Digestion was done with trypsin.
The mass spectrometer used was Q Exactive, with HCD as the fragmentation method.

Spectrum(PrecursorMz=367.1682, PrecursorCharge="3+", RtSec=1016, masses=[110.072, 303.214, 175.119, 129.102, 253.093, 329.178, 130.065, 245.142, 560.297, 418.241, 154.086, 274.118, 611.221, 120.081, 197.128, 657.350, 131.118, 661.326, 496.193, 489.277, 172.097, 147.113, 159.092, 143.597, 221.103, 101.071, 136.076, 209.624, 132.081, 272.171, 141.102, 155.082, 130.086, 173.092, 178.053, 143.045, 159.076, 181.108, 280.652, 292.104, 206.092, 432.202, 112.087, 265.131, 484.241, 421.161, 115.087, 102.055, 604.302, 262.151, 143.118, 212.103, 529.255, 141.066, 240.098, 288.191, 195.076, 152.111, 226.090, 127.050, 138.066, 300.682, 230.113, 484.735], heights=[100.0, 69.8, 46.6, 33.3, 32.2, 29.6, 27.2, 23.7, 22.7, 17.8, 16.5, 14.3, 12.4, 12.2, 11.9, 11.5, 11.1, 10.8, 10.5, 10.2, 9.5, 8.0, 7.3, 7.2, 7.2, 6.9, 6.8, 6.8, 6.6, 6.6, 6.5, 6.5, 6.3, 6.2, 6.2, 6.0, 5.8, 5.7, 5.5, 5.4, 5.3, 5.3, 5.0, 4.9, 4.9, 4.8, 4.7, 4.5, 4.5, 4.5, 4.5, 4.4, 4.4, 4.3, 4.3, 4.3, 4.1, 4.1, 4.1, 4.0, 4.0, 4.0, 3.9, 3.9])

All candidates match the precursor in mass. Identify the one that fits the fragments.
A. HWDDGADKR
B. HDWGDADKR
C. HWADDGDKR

B, i.e. HDWGDADKR. Ion types: b and y; matched: 9 for A, 13 for B and 5 for C.

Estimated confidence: 99%
Matched peaks: 110.07 is immonium H, 112.09 is immonium R-NH3, 127.05 is b2++, 143.60 is y2-NH3++, 152.11 is y2++, 159.09 is immonium W, 175.12 is y1, 209.62 is y3++, 245.14 is y4++, 253.09 is b2, 303.21 is y2, 418.24 is y3, 421.16 is b3-H2O, 489.28 is y4, 496.19 is b4, 604.30 is y5, 611.22 is b5, 661.33 is y6